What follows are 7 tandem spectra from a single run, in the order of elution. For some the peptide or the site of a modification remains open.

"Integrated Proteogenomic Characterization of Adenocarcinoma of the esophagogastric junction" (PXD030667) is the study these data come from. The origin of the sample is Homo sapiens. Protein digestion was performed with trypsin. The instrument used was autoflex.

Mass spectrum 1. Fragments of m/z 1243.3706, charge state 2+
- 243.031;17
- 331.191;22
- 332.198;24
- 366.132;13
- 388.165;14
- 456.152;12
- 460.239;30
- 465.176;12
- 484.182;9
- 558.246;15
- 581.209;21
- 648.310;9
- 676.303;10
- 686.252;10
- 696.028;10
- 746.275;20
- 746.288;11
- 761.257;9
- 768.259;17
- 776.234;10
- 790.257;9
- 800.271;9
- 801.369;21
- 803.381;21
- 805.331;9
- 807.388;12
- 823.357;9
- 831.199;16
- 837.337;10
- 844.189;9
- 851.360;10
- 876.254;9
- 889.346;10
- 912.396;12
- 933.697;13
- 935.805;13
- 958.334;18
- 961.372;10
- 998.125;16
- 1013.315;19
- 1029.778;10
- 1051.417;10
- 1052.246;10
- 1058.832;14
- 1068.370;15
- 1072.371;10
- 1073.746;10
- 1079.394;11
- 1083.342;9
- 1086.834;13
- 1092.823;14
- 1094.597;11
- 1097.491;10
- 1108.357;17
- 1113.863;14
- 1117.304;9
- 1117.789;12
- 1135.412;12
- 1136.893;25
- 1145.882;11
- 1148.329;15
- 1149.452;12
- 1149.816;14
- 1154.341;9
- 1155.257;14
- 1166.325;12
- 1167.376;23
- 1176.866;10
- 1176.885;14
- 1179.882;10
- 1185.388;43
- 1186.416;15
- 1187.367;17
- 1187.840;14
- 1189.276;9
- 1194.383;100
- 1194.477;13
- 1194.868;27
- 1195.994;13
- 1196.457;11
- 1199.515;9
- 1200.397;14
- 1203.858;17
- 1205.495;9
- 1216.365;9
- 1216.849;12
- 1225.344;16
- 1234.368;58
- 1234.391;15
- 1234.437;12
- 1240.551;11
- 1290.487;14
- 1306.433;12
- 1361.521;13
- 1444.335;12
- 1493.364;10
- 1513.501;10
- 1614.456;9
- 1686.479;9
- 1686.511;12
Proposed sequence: ESEHDSDESS(+79.97)DDDS(+79.97)DSEEPSK [40%]; or ESEHDSDES(+79.97)SDDDS(+79.97)DSEEPSK [30%]
The peaks do not settle the modification site.
Explained peaks for the leading candidate: y3 331.19, y4 460.24, b4-18 465.18, y6 676.30, b7 800.27, y8 958.33, b19-18^2 1117.79, prec-98^2 1194.38, b11-98 1200.40, prec-18^2 1234.37, y14 1686.48

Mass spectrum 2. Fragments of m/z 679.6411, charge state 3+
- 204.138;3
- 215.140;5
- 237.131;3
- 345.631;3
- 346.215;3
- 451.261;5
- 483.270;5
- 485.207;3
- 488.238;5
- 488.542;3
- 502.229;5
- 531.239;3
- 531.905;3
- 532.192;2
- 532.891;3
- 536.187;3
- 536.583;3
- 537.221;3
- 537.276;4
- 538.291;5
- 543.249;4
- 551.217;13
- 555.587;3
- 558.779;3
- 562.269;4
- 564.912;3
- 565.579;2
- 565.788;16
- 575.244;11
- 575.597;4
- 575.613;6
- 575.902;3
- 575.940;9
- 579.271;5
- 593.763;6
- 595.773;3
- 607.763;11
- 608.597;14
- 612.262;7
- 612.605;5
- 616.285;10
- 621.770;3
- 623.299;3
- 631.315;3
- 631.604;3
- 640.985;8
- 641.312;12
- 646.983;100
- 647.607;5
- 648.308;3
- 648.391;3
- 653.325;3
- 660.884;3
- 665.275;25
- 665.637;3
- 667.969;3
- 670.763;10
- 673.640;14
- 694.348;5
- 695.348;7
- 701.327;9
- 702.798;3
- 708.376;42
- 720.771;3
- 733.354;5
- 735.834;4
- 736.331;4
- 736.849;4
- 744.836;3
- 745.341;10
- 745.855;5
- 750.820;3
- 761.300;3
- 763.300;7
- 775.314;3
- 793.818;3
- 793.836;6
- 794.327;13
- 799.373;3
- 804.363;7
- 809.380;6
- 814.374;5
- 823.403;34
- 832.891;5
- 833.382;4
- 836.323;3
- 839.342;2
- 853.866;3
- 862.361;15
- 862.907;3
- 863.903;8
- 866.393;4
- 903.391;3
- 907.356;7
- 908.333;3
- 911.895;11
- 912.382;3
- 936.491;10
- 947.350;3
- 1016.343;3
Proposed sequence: TLVHSS(+79.97)SDGHIDPQHAAGK [65%]; or TLVHSSS(+79.97)DGHIDPQHAAGK [30%]
The peaks do not settle the modification site.
Explained peaks for the leading candidate: y2 204.14, b2 215.14, y4 346.22, b4 451.26, y5 483.27, b10-98^2 502.23, y10^2 537.28, b5 538.29, b10^2 551.22, b11-98^2 558.78, int(PQHAAG) 562.27, y11^2 565.79, y16^3 575.24, b11^2 607.76, b12-98^2 616.29, y12^2 623.30, prec-98^3 646.98, b12^2 665.28, prec-18^3 673.64, b7-98 694.35, y14-98^2 701.33, y7 708.38, y15-98^2 744.84, y15^2 793.84, b8-98 809.38, y8 823.40, b16-98^2 832.89, y16-17^2 853.87, y16^2 862.36, y17-98^2 862.91, b9-98 866.39, y17-17^2 903.39, b8 907.36, y17^2 911.90, y9 936.49

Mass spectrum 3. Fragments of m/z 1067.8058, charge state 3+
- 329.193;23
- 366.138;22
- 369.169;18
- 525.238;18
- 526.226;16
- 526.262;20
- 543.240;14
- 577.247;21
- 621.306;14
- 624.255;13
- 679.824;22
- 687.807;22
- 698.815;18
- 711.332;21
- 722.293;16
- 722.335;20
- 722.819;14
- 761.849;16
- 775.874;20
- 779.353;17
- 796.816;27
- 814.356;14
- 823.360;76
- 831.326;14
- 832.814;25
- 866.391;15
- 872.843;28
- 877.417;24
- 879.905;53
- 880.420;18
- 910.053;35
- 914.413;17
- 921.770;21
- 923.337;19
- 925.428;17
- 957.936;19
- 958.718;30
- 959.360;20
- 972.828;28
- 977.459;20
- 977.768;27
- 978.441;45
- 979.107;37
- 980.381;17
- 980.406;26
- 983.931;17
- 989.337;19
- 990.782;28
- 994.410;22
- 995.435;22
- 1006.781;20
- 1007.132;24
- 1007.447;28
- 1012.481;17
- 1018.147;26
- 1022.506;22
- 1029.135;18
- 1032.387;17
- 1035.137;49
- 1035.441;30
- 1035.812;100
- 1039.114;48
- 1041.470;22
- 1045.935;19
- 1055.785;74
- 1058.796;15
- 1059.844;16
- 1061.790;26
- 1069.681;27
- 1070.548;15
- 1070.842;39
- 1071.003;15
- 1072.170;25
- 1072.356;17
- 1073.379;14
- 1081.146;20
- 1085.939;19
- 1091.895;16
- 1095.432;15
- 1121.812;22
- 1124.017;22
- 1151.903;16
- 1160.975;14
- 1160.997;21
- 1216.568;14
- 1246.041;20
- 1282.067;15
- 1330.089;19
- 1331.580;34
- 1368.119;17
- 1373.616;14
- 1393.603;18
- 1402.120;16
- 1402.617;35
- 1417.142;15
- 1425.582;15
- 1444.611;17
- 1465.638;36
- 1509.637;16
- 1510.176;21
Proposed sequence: SPSPSSPAAVNHHSSSDIS(+79.97)PVSNESTSSSPGK [50%]; or SPSPSSPAAVNHHSSSDISPVSNES(+79.97)TSSSPGK [10%]; or SPSPSSPAAVNHHSSSDISPVSNESTSSS(+79.97)PGK [10%]
The peaks do not settle the modification site.
Explained peaks for the leading candidate: b6-18 525.24, b6 543.24, b8 711.33, y14^2 722.29, b15^2 722.34, b17-18^2 814.36, b17^2 823.36, b18^2 879.91, b19-98^2 914.41, b11-18 977.46, b11-17 978.44, b21-98^2 1012.48, prec-98^3 1035.14, y20^2 1035.44, prec-18^3 1061.79, y22^2 1161.00, y24^2 1246.04, y26^2 1330.09, y28-98^2 1368.12, y27^2 1373.62, b29-98^2 1402.12, b29-98^2 13C 1402.62, y28^2 1417.14, y14-18 1425.58, y29^2 1465.64

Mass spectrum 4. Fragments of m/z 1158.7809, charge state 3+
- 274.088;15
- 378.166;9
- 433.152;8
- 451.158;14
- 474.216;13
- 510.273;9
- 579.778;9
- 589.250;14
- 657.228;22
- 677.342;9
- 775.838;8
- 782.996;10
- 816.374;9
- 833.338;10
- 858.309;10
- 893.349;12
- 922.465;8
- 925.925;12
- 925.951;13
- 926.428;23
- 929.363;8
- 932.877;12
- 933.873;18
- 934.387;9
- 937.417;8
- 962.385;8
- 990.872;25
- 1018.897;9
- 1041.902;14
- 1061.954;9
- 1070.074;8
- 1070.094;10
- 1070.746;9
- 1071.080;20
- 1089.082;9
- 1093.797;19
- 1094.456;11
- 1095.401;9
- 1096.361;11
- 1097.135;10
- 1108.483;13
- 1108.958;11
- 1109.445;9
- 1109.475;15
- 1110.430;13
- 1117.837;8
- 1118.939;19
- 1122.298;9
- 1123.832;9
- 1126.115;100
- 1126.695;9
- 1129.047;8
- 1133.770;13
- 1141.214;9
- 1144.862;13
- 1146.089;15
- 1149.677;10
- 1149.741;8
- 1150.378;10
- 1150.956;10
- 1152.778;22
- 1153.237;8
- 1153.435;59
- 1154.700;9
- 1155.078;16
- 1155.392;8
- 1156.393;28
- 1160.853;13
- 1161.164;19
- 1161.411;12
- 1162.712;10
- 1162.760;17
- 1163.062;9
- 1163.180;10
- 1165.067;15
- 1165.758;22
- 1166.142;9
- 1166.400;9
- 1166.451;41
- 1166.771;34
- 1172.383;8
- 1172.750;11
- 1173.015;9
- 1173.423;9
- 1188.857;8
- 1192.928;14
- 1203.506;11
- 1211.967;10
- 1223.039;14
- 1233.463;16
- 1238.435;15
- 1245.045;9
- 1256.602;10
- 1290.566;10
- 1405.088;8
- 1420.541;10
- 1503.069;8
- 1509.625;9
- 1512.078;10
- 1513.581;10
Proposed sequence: VS(+79.97)PSPSQES(+79.97)LSSSKSDTDTGVC(+57.02)SGTDEDPDDK [15%]; or VSPS(+79.97)PSQES(+79.97)LSSSKSDTDTGVC(+57.02)SGTDEDPDDK [10%]; or VS(+79.97)PS(+79.97)PSQESLSSSKSDTDTGVC(+57.02)SGTDEDPDDK [10%]; or VS(+79.97)PSPSQESLS(+79.97)SSKSDTDTGVC(+57.02)SGTDEDPDDK [5%]
The peaks do not settle the modification site.
Explained peaks for the leading candidate: b4-18 433.15, b4 451.16, y4 474.22, y5 589.25, b15-98^2 775.84, b16-98^2 833.34, b17^2 932.88, b21-17^2 1110.43, b21^2 1118.94, prec-98^3 1126.12, prec-18^3 1152.78, b10-17 1155.39, b23-18^2 1233.46, y11 1238.44, y26^2 1420.54

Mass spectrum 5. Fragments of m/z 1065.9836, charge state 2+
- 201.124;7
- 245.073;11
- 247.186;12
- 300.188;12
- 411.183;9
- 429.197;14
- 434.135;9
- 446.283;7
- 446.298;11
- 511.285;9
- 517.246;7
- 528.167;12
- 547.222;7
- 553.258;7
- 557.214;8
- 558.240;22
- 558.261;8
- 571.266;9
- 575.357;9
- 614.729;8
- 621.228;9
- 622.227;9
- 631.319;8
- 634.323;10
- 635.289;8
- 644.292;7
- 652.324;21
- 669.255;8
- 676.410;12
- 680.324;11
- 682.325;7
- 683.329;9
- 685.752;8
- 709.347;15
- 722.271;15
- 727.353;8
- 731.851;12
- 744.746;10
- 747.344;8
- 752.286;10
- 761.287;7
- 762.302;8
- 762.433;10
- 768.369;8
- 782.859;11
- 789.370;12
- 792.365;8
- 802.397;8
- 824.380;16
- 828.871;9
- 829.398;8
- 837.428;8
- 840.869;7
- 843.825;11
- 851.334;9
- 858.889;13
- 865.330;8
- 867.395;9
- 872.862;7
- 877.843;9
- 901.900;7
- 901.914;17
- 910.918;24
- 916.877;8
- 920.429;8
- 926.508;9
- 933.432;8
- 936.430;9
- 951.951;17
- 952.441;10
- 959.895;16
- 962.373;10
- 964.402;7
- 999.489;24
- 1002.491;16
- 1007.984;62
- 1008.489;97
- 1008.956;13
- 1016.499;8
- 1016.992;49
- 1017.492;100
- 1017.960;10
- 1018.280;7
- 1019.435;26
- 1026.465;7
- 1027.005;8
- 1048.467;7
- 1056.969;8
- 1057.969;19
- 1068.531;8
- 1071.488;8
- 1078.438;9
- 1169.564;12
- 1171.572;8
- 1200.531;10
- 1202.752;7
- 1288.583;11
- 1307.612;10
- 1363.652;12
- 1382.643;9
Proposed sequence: IVSSS(+79.97)DVGHDEYSTQSLVK [85%]; or IVSS(+79.97)SDVGHDEYSTQSLVK [15%]
The peaks do not settle the modification site.
Formula: C87H140N23O37P
Precursor mass error: +0.4 ppm
Share of listed intensity explained: 26%
Explained peaks for the leading candidate: b3 300.19, y4 446.30, b6-98 571.27, b6 669.26, y12^2 682.33, b8-98 727.35, y13^2 731.85, y7 762.43, y14^2 789.37, y16-98^2 867.40, y15^2 872.86, b16-18^2 877.84, y17-98^2 910.92, y17^2 959.90, prec-98^2 1016.99, prec-98^2 13C 1017.49, prec-18^2 1056.97, y10 1169.56, y12 1363.65

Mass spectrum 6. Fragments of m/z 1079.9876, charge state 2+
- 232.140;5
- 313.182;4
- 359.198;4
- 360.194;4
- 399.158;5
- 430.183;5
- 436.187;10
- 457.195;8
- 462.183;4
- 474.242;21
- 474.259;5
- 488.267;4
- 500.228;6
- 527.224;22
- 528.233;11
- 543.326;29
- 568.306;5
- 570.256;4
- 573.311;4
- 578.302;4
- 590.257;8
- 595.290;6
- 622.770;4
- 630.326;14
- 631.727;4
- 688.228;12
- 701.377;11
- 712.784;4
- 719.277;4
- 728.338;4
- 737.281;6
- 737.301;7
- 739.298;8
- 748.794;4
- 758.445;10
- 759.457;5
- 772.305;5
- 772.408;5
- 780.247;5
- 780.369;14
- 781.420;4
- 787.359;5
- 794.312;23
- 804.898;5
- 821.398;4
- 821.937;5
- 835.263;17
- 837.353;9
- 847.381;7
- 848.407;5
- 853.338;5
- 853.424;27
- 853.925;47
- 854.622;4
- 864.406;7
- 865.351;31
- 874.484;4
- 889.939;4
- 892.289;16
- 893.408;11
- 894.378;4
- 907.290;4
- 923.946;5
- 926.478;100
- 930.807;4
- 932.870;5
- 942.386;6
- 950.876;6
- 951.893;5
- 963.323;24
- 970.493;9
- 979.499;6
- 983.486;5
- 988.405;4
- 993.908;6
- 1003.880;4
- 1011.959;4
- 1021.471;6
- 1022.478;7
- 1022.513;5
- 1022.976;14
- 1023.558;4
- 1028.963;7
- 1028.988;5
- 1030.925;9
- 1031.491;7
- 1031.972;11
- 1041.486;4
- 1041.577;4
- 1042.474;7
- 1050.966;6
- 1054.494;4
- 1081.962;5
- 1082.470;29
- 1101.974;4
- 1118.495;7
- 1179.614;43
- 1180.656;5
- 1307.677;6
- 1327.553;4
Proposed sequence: QSGT(+79.97)PPGM(+15.99)GAPGVPGAAGVGGAGGR [90%]; or QS(+79.97)GTPPGM(+15.99)GAPGVPGAAGVGGAGGR [10%]
The peaks do not settle the modification site.
Formula: C85H140N29O33PS
Precursor mass error: -0.9 ppm
Share of listed intensity explained: 40%
Explained peaks for the leading candidate: y2 232.14, y4 360.19, y6 474.24, int(PPGM(+15.99)GA) 527.22, y7 573.31, y8 630.33, b7-17 688.23, y9 701.38, y10 772.41, y20^2 804.90, b8-17 835.26, y21^2 853.42, y21^2 13C 853.93, b9-17 892.29, y12 926.48, b10-17 963.32, y15 1179.61, y17 1307.68

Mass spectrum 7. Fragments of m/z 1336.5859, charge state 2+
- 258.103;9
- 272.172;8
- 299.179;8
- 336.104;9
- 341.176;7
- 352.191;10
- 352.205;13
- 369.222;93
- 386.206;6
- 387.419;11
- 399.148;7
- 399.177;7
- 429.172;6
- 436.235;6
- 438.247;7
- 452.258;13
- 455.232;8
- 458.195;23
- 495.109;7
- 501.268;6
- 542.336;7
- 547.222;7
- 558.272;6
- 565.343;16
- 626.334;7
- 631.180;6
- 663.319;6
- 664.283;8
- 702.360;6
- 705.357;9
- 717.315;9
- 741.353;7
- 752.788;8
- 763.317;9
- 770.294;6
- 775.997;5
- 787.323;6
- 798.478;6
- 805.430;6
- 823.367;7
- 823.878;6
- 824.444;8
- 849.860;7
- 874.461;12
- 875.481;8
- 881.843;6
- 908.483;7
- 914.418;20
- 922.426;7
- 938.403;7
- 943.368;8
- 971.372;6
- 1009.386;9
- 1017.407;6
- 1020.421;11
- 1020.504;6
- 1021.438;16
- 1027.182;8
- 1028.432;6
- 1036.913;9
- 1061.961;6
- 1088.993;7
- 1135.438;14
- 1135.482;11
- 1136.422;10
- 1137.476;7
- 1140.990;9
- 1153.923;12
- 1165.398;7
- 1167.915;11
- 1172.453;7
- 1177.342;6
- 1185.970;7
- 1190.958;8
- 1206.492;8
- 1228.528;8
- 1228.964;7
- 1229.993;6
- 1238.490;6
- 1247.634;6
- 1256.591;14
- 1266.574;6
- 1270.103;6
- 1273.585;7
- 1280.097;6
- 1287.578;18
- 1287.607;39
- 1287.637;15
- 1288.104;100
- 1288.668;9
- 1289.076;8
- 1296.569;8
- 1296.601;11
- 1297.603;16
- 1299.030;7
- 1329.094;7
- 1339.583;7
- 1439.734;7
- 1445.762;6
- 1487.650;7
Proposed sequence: GREDVSNFDDEFTSEAPILT(+79.97)PPR [90%]
Formula: C112H171N30O44P
Precursor mass error: -8.6 ppm
Share of listed intensity explained: 33%
Explained peaks: y2 272.17, y3-17 352.21, y3 369.22, y4-98 452.26, b4 458.20, y5-98 565.34, y5 663.32, b9 1020.42, b19^2 1061.96, b10 1135.48, prec-98^2 1287.61, prec-98^2 13C 1288.10, y13-98 1439.73